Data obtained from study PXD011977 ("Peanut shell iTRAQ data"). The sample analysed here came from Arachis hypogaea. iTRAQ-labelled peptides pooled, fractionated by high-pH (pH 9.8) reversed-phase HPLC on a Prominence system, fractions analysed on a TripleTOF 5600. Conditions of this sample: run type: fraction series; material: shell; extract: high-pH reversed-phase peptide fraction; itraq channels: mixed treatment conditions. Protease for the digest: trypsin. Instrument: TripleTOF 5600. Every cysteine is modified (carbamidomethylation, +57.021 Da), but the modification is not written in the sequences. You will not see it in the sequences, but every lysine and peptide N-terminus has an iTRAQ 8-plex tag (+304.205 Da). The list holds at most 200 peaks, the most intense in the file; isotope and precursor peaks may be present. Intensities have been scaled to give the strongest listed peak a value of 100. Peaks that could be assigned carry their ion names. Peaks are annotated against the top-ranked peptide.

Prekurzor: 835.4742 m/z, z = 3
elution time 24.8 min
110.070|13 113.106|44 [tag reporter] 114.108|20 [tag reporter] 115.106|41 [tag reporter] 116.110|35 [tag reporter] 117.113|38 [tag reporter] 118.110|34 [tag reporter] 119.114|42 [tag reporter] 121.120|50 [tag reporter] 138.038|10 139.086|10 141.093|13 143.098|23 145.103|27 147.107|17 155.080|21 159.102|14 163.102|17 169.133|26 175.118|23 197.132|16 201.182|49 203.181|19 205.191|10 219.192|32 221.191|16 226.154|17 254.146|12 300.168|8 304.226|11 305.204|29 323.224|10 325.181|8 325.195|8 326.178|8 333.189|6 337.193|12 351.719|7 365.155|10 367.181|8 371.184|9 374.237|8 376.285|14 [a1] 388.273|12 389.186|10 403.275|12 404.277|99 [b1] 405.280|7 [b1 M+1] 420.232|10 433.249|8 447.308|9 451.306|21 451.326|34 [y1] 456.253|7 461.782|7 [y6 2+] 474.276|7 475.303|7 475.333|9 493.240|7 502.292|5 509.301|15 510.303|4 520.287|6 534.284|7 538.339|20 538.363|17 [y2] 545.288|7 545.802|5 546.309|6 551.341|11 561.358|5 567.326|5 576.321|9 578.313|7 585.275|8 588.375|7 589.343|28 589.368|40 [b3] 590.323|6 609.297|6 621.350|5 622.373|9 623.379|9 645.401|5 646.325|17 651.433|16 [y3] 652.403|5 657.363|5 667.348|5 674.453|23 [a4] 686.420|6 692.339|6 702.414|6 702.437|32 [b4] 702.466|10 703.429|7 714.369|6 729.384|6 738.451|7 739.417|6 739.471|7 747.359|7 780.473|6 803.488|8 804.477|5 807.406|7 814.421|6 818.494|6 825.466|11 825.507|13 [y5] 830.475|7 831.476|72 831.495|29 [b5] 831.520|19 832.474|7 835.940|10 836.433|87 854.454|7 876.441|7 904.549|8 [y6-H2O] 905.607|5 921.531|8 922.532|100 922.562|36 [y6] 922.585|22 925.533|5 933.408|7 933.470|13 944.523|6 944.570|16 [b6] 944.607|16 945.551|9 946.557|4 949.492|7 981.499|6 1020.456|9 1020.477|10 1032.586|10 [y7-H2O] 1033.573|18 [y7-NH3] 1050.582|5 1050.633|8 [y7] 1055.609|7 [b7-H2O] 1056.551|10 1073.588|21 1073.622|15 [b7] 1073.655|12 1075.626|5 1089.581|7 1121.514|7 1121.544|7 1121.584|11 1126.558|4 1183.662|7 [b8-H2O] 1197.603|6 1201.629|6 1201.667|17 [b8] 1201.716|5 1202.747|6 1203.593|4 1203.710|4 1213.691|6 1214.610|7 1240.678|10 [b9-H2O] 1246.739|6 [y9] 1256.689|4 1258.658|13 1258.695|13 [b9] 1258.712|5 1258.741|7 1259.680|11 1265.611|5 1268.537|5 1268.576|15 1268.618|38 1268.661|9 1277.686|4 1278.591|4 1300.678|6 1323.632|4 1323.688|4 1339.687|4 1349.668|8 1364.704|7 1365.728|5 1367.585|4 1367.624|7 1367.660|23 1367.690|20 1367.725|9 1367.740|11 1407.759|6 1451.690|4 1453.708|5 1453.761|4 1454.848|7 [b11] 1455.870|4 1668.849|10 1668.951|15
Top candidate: VANIELEQGPVQPSSLSK
Conf.: confident
Runners-up: nothing close
Formula: C96[13C]14H186N28[15N]2O35
Calculated monoisotopic mass: 2503.4107 Da
Precursor mass error: -4.0 ppm
Explained intensity: 31%
Bonds covered: 14 of 17
Protein: BAT2 N-terminal domain-containing protein (Ahy_A01g002109, A0A445EQD9)
Residues: 1032-1049
Order taken from the database: A2-N3, P10-V11